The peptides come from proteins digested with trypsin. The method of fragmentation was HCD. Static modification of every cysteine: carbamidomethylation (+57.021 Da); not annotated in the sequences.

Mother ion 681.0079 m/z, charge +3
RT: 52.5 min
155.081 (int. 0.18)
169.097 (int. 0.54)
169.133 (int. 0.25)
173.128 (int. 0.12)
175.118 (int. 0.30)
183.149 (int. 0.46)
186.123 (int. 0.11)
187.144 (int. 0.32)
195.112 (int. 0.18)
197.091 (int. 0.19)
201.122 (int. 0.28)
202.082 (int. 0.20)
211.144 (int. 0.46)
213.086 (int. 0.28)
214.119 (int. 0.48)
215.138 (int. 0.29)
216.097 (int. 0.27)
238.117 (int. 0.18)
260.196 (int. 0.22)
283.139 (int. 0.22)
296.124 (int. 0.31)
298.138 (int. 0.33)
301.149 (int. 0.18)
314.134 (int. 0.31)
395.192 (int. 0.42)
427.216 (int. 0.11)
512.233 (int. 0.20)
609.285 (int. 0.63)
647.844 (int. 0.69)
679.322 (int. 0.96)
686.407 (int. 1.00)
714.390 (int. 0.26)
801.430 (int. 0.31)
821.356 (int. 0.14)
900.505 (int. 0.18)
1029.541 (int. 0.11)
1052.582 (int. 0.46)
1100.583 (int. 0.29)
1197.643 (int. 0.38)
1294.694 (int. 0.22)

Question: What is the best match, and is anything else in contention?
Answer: VNSASSSNPPAEVDPDTILK (very high, 99%)

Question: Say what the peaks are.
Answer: 260.196 (y2), 187.144 (y3(2+)), 686.407 (y6), 801.430 (y7), 900.505 (y8), 1029.541 (y9), 1100.583 (y10), 1197.643 (y11), 1294.694 (y12), 647.844 (y12(2+)), 214.119 (b2), 301.149 (b3), 197.091 (b2-NH3), 283.139 (b3-H2O), 186.123 (a2), 296.124 (int(PDT-H2O)), 298.138 (int(PAE)), 314.134 (int(PDT)), 395.192 (int(PPAE)), 427.216 (int(PDTI)), 512.233 (int(PAEVD)), 609.285 (int(PPAEVD))

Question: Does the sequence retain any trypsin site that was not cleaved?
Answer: The peptide contains none.

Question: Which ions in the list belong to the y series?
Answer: y2, y3, y6, y7, y8, y9, y10, y11 and y12.